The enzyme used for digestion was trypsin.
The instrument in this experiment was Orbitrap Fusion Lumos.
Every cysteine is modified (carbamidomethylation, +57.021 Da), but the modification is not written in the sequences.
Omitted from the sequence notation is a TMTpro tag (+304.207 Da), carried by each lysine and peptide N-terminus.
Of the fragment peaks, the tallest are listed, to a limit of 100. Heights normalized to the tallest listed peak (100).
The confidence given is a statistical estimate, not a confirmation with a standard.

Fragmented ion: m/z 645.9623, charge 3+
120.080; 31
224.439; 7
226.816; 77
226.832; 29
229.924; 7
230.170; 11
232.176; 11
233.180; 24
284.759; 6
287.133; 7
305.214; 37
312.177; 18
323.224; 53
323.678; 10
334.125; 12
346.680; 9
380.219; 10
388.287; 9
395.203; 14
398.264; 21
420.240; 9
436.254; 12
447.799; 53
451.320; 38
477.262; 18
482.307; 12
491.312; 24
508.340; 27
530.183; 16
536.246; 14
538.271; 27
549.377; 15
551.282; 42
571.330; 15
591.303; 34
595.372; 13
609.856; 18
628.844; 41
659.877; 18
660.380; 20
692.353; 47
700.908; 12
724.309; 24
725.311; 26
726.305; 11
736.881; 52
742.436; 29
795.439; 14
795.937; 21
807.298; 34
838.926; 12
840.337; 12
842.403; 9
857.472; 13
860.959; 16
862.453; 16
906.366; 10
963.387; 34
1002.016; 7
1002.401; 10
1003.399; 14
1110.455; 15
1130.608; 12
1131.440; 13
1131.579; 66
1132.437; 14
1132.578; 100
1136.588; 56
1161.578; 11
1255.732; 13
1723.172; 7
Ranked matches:
1) DGNTIEYDGMTMER (prob. 0.90)
Theoretical neutral mass: 1934.8675 Da | Precursor mass error: -1.2 ppm | Explained intensity: 14% | Bonds covered: 8 of 13 | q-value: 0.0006 | Precursor neutral mass: 1934.865 Da | Order not fixed by the main ion series: Y7-D8, G9-M10, T11-R14
Ion assignments: 287.133: y2-NH3; 305.214: tag ion; 420.240: b1; 477.262: b2; 536.246: y4; 591.303: b3; 692.353: b4; 724.309: y6; 1002.401: y8; 1131.440: y9; 1132.437: y9 iso1